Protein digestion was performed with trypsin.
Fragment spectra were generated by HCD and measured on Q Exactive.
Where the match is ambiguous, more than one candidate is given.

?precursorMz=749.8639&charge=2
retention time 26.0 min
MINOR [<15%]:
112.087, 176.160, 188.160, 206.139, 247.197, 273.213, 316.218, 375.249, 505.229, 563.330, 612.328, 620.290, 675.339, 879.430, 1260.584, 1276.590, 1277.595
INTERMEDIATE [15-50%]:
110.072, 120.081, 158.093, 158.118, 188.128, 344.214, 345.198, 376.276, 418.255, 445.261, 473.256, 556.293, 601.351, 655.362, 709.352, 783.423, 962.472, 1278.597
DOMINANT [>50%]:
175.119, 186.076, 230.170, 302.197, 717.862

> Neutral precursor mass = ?
1497.713 Da. Working: subtract the proton mass 1.00728 from the m/z, then multiply by 2.

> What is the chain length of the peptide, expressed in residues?
10 residues long.

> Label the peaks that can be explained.
* 175.119 = y1 +R
* 879.430 = y7
* 344.214 = b1 +[+229.1629]-N
* 473.256 = b2 +E
* 620.290 = b3 +M[+15.9949]
* 158.093 = y1-NH3
* 962.472 = y8-CH4SO
* 556.293 = b3-CH4SO
* 655.362 = b4-CH4SO
* 783.423 = b5-CH4SO
* 316.218 = a1
* 445.261 = a2
* 717.862 = prec-CH4SO++
* 112.087 = imm(R-NH3)
* 120.081 = imm(F)
* 230.170 = intact tag

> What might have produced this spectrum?
[+229.1629]-NEM[+15.9949]VQFNTDR
Match confidence: firm, 99%

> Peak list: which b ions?
b1, b2 and b3.